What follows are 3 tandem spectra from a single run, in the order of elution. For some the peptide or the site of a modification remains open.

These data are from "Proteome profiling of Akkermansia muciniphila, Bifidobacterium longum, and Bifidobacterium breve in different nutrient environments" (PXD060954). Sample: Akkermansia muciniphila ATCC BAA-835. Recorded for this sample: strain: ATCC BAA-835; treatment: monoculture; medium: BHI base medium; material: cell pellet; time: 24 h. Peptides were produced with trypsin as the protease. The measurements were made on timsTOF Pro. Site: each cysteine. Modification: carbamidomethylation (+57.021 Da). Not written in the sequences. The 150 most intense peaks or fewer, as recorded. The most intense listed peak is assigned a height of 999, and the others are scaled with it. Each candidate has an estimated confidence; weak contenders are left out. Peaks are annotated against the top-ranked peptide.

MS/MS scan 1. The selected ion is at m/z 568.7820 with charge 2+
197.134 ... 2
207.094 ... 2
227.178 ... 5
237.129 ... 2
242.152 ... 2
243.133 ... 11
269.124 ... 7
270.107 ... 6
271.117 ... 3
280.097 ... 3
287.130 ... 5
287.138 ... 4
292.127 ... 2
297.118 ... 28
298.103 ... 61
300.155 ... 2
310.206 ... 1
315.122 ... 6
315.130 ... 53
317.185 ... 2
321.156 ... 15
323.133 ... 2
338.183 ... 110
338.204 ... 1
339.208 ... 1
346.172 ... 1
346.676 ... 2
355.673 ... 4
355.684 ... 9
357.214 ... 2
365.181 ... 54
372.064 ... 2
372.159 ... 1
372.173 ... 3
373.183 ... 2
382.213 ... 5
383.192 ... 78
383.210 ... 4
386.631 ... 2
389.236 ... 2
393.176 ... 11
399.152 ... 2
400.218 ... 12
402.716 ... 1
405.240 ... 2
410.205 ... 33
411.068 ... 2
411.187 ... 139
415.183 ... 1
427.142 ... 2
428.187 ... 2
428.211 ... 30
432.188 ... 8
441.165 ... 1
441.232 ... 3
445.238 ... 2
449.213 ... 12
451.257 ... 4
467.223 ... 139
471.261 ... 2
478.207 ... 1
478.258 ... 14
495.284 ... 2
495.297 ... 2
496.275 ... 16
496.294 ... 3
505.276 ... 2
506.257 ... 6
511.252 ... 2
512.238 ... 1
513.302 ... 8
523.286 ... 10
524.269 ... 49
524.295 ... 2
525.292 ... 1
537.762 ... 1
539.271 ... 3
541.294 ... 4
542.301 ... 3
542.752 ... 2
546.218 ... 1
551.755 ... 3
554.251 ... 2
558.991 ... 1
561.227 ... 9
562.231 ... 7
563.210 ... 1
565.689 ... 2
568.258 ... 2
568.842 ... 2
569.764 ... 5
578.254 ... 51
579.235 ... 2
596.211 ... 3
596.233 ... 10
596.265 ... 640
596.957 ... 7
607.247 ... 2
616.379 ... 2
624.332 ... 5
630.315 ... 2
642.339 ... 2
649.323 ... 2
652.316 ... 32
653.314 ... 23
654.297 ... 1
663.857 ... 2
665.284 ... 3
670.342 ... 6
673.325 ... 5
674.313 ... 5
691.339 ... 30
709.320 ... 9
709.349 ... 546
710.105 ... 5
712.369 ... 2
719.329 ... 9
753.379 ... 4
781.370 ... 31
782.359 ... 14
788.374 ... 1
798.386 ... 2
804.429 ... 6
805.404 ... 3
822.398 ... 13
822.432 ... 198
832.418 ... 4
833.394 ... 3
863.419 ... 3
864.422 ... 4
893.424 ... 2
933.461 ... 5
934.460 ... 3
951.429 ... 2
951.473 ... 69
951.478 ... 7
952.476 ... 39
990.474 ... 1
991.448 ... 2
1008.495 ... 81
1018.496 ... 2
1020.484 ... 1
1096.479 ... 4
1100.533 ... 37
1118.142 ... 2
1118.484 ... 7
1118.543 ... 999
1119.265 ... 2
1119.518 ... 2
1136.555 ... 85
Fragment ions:
596.265  y4
709.349  y5
822.432  y6
467.223  y3
411.187  b4-NH3
338.183  y2
1136.555  precursor
1008.495  y8
951.473  y7
298.103  b3-NH3
315.130  b3
578.254  y4-H2O
524.269  b5-NH3
952.476  y7 13C
410.205  b4-H2O
781.370  b7-H2O
691.339  y5-H2O
428.211  b4
297.118  b3-H2O
321.156  y2-NH3
782.359  b7-NH3
400.218  a4
449.213  y3-H2O
243.133  int EL
523.286  b5-H2O
513.302  a5
804.429  y6-H2O
670.342  b6
933.461  y7-H2O
287.130  a3
541.294  b5
805.404  y6-NH3
372.173  int LEE
934.460  y7-H2O 13C
300.155  int GEL
642.339  a6
579.235  y4-NH3
402.716  y6-H2O++
346.172  y5-H2O++
Possible identities:
1. QGELLEEYR (confidence 0.99)

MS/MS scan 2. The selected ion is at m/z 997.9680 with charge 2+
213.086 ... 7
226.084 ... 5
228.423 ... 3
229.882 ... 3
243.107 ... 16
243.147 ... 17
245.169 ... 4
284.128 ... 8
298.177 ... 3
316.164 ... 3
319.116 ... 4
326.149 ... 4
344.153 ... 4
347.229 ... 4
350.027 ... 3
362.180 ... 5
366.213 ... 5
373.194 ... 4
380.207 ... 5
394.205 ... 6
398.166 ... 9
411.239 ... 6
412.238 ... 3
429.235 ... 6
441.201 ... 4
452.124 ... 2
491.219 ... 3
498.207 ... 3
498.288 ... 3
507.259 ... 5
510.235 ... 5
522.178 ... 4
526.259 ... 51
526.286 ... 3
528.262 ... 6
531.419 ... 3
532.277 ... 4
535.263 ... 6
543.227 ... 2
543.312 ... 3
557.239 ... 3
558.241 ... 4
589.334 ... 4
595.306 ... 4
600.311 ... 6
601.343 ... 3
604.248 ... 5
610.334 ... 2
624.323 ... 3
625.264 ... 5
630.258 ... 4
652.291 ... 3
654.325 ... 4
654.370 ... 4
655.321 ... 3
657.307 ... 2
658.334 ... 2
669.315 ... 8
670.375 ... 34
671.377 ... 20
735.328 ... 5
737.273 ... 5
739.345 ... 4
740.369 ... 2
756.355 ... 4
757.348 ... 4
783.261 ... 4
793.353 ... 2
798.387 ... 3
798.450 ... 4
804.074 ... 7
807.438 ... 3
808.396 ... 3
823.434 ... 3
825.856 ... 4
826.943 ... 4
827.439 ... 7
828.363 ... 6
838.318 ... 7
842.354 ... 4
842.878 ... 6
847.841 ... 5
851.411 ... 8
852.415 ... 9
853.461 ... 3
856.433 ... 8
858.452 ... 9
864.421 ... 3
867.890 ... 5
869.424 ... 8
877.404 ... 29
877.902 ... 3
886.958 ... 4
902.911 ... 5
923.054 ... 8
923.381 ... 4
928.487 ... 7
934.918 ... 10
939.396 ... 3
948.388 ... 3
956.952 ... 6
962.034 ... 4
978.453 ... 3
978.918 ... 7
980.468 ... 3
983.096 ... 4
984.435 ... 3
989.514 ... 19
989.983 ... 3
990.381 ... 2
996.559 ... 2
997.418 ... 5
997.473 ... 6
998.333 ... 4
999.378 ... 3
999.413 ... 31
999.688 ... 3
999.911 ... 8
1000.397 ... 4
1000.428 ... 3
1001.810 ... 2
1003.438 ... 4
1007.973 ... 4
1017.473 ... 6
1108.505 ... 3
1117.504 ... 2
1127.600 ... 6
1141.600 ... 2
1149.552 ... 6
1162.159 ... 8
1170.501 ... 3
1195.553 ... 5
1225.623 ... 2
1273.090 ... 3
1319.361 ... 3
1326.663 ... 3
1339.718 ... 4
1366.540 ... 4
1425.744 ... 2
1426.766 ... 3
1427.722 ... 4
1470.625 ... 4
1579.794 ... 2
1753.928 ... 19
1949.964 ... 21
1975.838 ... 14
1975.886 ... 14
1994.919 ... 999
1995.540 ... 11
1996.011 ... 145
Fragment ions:
1994.919  precursor
526.259  b5
243.147  b2
851.411  b8
828.363  y14++
411.239  b4
394.205  b4-NH3
867.890  y15-H2O++
507.259  y4
362.180  y3-NH3
735.328  y12++
654.325  y5
980.468  b9
412.238  b4 13C
823.434  a8
Possible identities:
1. KNPADPDLEETMFQFGR (confidence 0.60)
Probable co-eluting peptide: NQTPDISISLAGEPSLEPK, charge 2, m/z 998.51; its peaks: b2 243.107, y6 670.375, b7 756.355, y11 1127.600, y17 1753.928

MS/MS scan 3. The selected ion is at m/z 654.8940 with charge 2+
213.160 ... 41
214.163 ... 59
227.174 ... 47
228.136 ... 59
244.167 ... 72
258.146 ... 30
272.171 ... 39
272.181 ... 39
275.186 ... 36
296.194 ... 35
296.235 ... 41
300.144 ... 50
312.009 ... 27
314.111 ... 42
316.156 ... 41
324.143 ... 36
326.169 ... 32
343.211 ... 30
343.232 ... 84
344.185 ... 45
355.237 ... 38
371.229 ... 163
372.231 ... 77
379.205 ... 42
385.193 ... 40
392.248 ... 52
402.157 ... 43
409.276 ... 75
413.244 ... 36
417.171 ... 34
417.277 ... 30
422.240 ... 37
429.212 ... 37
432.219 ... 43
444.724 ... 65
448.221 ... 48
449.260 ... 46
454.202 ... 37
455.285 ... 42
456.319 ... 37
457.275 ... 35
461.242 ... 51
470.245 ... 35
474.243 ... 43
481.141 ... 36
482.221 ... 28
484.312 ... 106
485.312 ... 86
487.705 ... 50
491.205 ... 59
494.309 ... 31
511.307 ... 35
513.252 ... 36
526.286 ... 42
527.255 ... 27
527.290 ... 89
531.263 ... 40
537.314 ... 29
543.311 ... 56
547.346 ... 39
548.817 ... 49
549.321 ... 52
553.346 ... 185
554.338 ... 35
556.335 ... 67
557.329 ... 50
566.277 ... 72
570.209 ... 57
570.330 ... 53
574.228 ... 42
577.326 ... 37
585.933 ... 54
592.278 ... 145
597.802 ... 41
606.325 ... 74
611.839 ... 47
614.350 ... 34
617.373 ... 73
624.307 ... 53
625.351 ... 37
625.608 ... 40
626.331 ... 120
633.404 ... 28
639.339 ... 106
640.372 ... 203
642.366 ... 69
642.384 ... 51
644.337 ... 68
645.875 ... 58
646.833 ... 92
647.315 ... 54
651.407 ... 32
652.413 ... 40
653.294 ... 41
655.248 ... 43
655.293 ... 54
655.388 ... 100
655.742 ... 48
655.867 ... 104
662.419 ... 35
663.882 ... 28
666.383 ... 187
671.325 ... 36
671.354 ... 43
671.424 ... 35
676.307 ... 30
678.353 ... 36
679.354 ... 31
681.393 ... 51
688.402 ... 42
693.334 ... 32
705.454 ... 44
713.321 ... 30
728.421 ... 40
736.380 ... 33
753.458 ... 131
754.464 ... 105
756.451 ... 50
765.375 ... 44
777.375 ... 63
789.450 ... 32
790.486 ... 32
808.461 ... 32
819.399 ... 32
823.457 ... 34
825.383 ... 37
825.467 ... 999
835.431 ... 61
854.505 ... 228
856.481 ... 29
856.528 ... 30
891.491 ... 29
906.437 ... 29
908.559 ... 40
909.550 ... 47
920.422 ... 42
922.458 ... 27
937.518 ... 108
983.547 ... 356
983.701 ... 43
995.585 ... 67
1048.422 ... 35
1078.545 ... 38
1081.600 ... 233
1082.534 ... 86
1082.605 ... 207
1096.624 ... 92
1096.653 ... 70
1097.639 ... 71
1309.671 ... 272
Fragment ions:
983.547  y9
854.505  y8
640.372  y6
553.346  y5
753.458  y7
754.464  y7 13C
1096.624  y10
556.335  b5
549.321  y10++ 13C
756.451  b7
548.817  y10++
455.285  b4
213.160  b2
272.171  y2
651.407  b6-H2O
343.211  y3
Possible identities:
1. VILETLSPLAPR (confidence 0.99)
Probable co-eluting peptide: LLSGLPPEEILK, charge 2, m/z 654.89; its peaks: b2 227.174, b4 371.229, b5 484.312, y6 728.421, y7 825.467, y10 1082.605